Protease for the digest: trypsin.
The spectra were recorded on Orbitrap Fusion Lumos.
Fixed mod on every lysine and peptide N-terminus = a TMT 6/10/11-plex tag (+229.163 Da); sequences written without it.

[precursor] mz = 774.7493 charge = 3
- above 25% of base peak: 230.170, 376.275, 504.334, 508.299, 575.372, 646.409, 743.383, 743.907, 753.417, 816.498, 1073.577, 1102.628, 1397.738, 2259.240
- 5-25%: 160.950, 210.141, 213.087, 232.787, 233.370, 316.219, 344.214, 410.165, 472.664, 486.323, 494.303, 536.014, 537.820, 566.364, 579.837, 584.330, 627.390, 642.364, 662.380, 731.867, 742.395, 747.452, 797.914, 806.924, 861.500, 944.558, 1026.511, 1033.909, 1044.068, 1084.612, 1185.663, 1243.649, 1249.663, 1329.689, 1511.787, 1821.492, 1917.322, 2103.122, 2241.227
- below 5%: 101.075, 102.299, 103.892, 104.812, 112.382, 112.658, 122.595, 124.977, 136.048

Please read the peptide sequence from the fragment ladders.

Neutral mass 2321.226 Da (precursor m/z 774.7493, 3+).

y series, read from the C-terminus, beginning at water plus a proton (19.018):
y1 376.275: +357.257 = K(+229.16)
y2 504.334: +128.059 = Q
y3 575.372: +71.038 = A
y4 646.409: +71.037 = A
y5 747.452: +101.043 = T
y6 861.500: +114.048 = N
y8 1073.577: +212.077 = possibly D + P
What is left from the last y ion to MH+: 1248.66 = an unresolved gap

Beginning at a proton (1.007), read the b ions from the N-terminus:
b1 344.214: +343.207 = N with the terminal +229.16
b3 816.498: +472.284 = possibly D + K(+229.16)
b4 944.558: +128.060 = Q
b6 1102.628: +158.070 = possibly A + S, or G + T
b7 1249.663: +147.035 = M(+15.99)

Result: N(472.284 Da)Q(158.070 Da)M[+15.9949](212.077 Da)NTAAQK, incomplete where a mass is shown.

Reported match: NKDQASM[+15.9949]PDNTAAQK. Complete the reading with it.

K[+229.1629]D weighs 472.285, for the gap of 472.284.
AS weighs 158.069, for the gap of 158.070.
PD weighs 212.080, for the gap of 212.077.
Peptide mass: 2321.225 Da (calculated).

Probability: 99%
Fragment annotation: int. PD = 213.087; cleaved tag = 230.170; a1 = 316.219; b1 = 344.214; y1 = 376.275; y2-18 = 486.323; y2 = 504.334; b5(2+) = 508.299; y3 = 575.372; y4 = 646.409; y5 = 747.452; p-64(3+) = 753.417; b3 = 816.498; y6 = 861.500; b4 = 944.558; y8 = 1073.577; b6-18 = 1084.612; b6 = 1102.628; b7-64 = 1185.663; y10-64 = 1243.649; b7 = 1249.663; b8-17 = 1329.689; b9-64 = 1397.738; b10-64 = 1511.787